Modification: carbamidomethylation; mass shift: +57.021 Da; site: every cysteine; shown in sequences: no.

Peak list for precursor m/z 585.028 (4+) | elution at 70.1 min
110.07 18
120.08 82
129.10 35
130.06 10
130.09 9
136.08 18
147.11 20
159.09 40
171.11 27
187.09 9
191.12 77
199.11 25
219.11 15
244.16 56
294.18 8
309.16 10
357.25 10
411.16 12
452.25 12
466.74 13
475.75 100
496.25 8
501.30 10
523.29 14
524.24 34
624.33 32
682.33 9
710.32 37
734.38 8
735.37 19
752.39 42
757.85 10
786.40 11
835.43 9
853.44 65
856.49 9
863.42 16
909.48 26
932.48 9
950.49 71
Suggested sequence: HGTDLWIDSMNSAPSHSPEKK [90%]
Modifications: none
Calculated mass: 2336.0855 Da
Matched intensity: 26%
Cleavages seen: 7 of 20
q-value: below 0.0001
Organism: Mus musculus
Neutral mass: 2336.083 Da
Explained peaks:
147.11  y1
501.30  y4
909.48  y8
757.85  y14++
411.16  b4
524.24  b5
710.32  b6
129.10  y1-H2O
130.09  y1-NH3
496.25  a5
682.33  a6
110.07  immonium H
159.09  immonium W
Probable co-eluting peptide: AFPTQTAGTFK, 2+, precursor 584.80. Ions: b2 219.11, y2 294.18, y4 452.25, y5 523.29, y6 624.33, y7 752.39, y8 853.44, y9 950.49

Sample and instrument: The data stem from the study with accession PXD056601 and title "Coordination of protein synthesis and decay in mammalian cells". The biological source of the sample is Mus musculus. The protein sample was treated with trypsin for digestion. Spectra were recorded on Orbitrap Exploris 480 using HCD fragmentation.